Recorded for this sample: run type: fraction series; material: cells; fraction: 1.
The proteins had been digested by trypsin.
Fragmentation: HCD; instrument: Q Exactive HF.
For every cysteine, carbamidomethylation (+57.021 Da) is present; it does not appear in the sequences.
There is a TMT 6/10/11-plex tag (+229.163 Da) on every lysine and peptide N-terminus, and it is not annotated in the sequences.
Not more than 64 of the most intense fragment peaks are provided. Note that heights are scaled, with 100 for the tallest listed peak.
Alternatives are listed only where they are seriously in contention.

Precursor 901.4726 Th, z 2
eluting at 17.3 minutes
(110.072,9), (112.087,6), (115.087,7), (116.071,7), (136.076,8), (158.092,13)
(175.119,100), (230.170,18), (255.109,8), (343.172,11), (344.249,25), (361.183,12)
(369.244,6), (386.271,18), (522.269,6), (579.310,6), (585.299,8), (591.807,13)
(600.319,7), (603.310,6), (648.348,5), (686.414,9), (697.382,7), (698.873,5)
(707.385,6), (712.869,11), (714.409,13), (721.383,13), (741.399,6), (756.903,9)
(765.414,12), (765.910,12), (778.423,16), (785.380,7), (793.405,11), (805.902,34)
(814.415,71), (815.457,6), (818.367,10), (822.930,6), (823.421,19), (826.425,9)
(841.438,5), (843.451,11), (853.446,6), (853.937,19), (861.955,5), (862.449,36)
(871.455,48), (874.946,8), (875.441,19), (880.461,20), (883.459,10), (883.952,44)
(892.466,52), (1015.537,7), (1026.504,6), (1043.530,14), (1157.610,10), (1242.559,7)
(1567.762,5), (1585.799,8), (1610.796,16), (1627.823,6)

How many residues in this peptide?
Length: 13 residues.

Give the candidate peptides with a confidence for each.
* RAQEEAERLEADR [99%]

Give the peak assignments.
m/z 175.119: y1
m/z 814.415: b12++
m/z 892.466: prec-H2O++
m/z 805.902: b12-NH3++
m/z 386.271: b1
m/z 230.170: whole tag
m/z 1610.796: b12-NH3
m/z 1043.530: b7
m/z 721.383: b10++
m/z 158.092: y1-NH3
m/z 714.409: b4
m/z 591.807: b8-NH3++
m/z 361.183: y3
m/z 843.451: b5
m/z 712.869: b10-NH3++
m/z 343.172: y3-H2O
m/z 756.903: b11++
m/z 686.414: a4
m/z 826.425: b5-NH3
m/z 585.299: y5-H2O
m/z 1015.537: a7
m/z 697.382: b4-NH3
m/z 600.319: b8++
m/z 815.457: a5
m/z 112.087: Imm-R-NH3
m/z 1627.823: b12
m/z 603.310: y5
m/z 741.399: y6-H2O
m/z 1026.504: b7-NH3
m/z 522.269: b7++
m/z 648.348: b9-NH3++

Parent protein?
Ezrin (EZR, P15311), residues 381 to 393.